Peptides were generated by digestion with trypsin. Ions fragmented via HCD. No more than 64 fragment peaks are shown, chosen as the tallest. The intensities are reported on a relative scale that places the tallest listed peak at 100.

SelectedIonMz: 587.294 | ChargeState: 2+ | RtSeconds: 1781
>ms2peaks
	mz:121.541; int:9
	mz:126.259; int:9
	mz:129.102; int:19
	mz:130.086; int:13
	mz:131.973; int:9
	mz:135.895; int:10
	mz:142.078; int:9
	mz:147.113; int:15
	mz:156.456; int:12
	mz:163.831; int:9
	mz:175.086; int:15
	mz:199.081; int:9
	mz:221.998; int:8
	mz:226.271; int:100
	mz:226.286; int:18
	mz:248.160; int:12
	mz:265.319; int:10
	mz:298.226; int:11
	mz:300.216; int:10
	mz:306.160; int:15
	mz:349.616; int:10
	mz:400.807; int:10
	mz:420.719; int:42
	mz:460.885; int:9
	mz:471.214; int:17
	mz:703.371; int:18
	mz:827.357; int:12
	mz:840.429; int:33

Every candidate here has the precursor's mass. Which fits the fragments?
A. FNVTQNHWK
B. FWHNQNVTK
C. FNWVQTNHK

Answer: B (FWHNQNVTK). b and y ions matched in the spectrum: 1 for A, 7 for B and 1 for C.

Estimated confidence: 98%
Peak assignments:
* 129.102 = y1-H2O
* 130.086 = y1-NH3
* 147.113 = y1
* 248.160 = y2
* 306.160 = a2
* 420.719 = y7(2+)
* 471.214 = b3
* 703.371 = y6
* 827.357 = b6
* 840.429 = y7